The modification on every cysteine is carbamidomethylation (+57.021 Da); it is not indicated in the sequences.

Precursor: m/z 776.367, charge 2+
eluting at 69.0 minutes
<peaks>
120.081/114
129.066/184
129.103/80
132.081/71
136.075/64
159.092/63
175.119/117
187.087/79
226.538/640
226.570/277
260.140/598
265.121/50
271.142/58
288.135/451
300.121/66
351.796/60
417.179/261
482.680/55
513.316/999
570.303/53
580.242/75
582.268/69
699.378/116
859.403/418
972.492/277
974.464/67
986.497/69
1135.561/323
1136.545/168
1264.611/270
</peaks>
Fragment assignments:
  175.12 y1 +R
  513.32 y4 +PQL
  699.38 y6 +AD
  859.40 y7 +C
  972.49 y8 +L
  1135.56 y9 +Y
  1264.61 y10 +E
  288.14 b2 +TW
  417.18 b3 +E
  580.24 b4 +Y
  260.14 a2
  136.08 Imm-Y
  159.09 Imm-W
Plausible peptides:
* TWEYLCADPQLR	0.99
Mods: only the fixed ones | Monoisotopic mass: 1550.7188 Da | Share of listed intensity explained: 65% | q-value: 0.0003 | From protein: L-fuconate dehydratase (FOMPIDRAFT_1056027, S8DII5) | Protein positions: 88-99 | Precursor neutral mass: 1550.719 Da

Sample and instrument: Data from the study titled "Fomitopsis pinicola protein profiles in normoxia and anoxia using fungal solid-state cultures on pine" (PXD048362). Biological source: Fomitopsis pinicola. The protein sample was treated with trypsin for digestion. Note that the instrument was Orbitrap Exploris 480.